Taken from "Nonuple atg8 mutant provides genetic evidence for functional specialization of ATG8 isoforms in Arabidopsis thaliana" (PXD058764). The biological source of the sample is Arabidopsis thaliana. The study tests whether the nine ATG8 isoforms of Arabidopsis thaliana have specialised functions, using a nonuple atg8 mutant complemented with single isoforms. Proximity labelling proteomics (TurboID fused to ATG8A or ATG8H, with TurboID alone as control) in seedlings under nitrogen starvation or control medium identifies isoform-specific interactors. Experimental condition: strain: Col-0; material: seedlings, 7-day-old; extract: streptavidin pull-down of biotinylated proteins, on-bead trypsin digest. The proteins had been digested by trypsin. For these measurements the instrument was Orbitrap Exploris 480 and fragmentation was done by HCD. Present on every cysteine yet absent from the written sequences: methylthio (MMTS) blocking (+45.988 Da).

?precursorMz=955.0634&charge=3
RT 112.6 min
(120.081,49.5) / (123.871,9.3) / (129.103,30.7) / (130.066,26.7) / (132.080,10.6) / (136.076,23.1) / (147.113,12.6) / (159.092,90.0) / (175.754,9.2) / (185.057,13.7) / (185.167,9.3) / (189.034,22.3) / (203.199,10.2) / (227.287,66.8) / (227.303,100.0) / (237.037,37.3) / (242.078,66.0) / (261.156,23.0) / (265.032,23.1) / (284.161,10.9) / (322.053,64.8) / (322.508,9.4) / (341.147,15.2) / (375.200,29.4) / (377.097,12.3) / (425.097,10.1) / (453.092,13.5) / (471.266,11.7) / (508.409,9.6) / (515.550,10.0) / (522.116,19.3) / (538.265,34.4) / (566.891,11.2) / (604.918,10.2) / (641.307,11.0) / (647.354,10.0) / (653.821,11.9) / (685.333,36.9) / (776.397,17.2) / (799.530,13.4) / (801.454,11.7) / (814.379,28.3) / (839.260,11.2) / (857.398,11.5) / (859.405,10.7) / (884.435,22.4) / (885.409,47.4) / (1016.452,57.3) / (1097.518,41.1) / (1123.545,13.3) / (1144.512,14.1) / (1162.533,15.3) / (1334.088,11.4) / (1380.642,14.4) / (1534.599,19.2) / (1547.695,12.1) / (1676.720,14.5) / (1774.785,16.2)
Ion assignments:
y1 +K 147.113
y2 +N 261.156
y3 +N 375.200
y4 +Y 538.265
y5 +F 685.333
y6 +E 814.379
y7 +A 885.409
y8 +M 1016.452
y9 +Q 1144.512
y14 1774.785
y19^2+ 1162.533
b2 +DC 265.032
b3 +G 322.053
b4 +M 453.092
y1-H2O 129.103
b5-H2O 522.116
a2 237.037
a4 425.097
PIAHVE internal 647.354
immonium F 120.081
immonium Y 136.076
immonium W 159.092
Possible identities:
1. DCGMSMPIAHVEESWQMAEFYNNK (99%)
Mods: only the fixed ones; Molecular formula: C122H179N31O39S5; Error: +3.6 ppm; Cleavages seen: 14 of 23; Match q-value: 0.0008; Observed mass: 2862.168 Da; Residues the ladder does not order: D1-C2, M6-H10, V11-W15